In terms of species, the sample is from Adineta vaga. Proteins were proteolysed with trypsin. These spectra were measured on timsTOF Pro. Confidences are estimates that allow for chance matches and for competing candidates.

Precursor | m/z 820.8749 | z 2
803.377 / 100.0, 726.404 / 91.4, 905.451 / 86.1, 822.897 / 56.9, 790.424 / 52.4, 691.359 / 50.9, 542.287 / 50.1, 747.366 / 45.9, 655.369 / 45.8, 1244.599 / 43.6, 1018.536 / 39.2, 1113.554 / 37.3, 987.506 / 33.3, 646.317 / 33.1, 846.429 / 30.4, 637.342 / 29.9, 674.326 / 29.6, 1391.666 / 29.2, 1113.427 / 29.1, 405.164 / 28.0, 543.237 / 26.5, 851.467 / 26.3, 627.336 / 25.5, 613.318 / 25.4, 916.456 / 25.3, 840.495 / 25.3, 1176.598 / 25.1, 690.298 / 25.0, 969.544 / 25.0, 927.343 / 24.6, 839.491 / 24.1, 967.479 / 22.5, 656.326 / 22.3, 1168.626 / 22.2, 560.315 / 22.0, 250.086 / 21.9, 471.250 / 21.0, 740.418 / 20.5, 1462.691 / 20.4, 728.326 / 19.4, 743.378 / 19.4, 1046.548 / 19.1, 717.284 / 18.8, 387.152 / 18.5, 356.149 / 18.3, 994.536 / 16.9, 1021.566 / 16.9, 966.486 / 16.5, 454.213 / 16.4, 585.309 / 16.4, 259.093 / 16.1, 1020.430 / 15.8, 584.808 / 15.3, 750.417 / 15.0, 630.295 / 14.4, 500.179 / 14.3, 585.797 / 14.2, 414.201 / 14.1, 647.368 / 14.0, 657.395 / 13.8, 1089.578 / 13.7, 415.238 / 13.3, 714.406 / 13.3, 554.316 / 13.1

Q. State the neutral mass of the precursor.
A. Evaluating 2 × (m/z − 1.00728) gives 1639.735 Da.

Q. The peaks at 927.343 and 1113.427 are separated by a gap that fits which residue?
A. Between the peaks lies a gap of 186.084, matching tryptophan (W), for which the residue mass is 186.079.

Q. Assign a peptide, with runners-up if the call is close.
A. LGIMLWHDFMFAC[+57.0215], probability 99%

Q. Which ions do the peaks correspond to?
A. 250.086 -> y2, 927.343 -> y7, 1113.427 -> y8, 415.238 -> b4, 714.406 -> b6, 851.467 -> b7, 966.486 -> b8, 1113.554 -> b9, 1244.599 -> b10, 1391.666 -> b11, 1462.691 -> b12

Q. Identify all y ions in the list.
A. y2, y7 and y8.

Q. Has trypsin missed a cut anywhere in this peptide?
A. No, none.

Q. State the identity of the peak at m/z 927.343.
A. The signal at m/z 927.343 is annotated y7: the last 7 residues (HDFMFAC), charge 1+.

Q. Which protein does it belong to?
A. beta-mannosidase (XAT740_LOCUS9452, A0A814BJG8, Adineta ricciae), residues 1268 to 1280 (other genes whose proteins hold it: 22).